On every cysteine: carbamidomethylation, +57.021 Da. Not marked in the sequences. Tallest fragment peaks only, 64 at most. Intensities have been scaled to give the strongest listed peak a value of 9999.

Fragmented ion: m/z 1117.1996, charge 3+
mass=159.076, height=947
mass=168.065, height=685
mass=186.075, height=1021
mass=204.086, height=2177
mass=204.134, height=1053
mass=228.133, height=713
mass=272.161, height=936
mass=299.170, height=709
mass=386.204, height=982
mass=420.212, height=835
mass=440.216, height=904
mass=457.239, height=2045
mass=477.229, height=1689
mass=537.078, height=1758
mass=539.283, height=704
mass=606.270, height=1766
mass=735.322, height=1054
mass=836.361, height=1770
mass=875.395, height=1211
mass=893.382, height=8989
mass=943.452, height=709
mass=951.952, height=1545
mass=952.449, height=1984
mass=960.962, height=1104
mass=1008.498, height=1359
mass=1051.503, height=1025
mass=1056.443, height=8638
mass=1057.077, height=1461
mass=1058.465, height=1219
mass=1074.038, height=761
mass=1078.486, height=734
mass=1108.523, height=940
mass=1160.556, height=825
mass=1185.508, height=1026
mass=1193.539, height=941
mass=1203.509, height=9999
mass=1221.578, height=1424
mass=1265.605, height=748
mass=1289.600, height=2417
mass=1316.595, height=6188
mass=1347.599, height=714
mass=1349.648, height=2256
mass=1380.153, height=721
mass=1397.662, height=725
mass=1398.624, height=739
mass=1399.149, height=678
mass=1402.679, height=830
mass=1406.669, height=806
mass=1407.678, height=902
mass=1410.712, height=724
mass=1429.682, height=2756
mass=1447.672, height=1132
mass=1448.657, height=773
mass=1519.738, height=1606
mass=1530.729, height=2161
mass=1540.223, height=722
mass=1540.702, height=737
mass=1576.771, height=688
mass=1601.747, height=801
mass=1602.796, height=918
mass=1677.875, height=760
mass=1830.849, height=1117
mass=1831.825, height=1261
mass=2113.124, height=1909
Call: SALNAVDDGHAGLQGLGGDATLLFYGTEEGSEGK (near certain)
Formula: C143H221N39O54
Monoisotopic mass: 3348.5746 Da
Cleavages seen: 23 of 33
Measured neutral mass: 3348.577 Da
Fragment matches:
y11+ 1203.509
y9+ 893.382
y10+ 1056.443
y12+ 1316.595
y13+ 1429.682
b14+ 1349.648
y14+ 1530.729
b5+ 457.239
b21-NH3++ 952.449
y8+ 836.361
y6+ 606.270
y5+ 477.229
b16+ 1519.738
b21-H2O++ 951.952
b13+ 1221.578
b22-H2O++ 1008.498
y18+ 1830.849
b21++ 960.962
y7+ 735.322
y2+ 204.134
y11-H2O+ 1185.508
b4+ 386.204
b2+ 159.076
b3+ 272.161
b5-NH3+ 440.216
b15+ isotope 1407.678
y4+ 420.212
b15+ 1406.669
y15+ 1601.747
b23++ 1074.038
y28++ 1397.662
internal-LN 228.133
internal-ALN 299.170
b6-NH3+ 539.283
b17+ 1576.771

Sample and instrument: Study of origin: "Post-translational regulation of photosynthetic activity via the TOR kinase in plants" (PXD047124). The specimen is from Nicotiana benthamiana. The sample: material: leaf. Protease: trypsin. The instrument in this experiment was Q Exactive; ions were fragmented by HCD.